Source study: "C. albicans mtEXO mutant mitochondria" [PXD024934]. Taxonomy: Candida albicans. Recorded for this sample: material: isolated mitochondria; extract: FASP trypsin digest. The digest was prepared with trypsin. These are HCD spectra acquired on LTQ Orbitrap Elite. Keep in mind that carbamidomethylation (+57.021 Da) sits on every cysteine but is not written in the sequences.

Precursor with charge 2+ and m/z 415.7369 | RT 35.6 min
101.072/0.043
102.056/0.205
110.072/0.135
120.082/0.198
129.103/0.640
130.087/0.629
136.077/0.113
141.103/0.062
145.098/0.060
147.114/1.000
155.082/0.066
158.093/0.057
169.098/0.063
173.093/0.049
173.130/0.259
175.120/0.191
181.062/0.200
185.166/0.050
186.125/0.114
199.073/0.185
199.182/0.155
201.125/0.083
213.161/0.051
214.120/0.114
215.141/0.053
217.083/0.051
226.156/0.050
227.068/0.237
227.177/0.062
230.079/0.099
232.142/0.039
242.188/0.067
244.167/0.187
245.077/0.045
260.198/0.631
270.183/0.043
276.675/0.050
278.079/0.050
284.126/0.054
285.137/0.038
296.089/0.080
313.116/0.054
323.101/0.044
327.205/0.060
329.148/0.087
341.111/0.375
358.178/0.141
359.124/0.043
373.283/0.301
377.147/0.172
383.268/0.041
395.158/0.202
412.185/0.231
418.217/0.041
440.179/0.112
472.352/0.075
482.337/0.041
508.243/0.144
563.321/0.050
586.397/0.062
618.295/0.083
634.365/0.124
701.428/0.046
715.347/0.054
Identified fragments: 147.11 is y1 +K | 260.20 is y2 +L | 373.28 is y3 +I | 472.35 is y4 +V | 586.40 is y5 +N | 701.43 is y6 +D | 245.08 is b2 +ED | 359.12 is b3 +N | 129.10 is y1-H2O | 130.09 is y1-NH3 | 242.19 is y2-H2O | 227.07 is b2-H2O | 341.11 is b3-H2O | 440.18 is b4-H2O | 102.06 is a1 | 217.08 is a2 | 185.17 is internal-VI-CO | 186.13 is internal-NV-CO | 199.18 is internal-IL-CO | 213.16 is internal-VI | 214.12 is internal-NV | 227.18 is internal-IL | 230.08 is internal-DN | 327.21 is internal-NVI | 329.15 is internal-DNV
Assignment: EDNVILK
Conf.: 99%
PTMs: none | Elemental formula: C36H63N9O13 | Calculated monoisotopic mass: 829.4545 Da | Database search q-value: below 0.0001 | Source protein: Acetyl-CoA carboxylase (ACC1, A0A1D8PRR7) | Residues the ladder does not order: none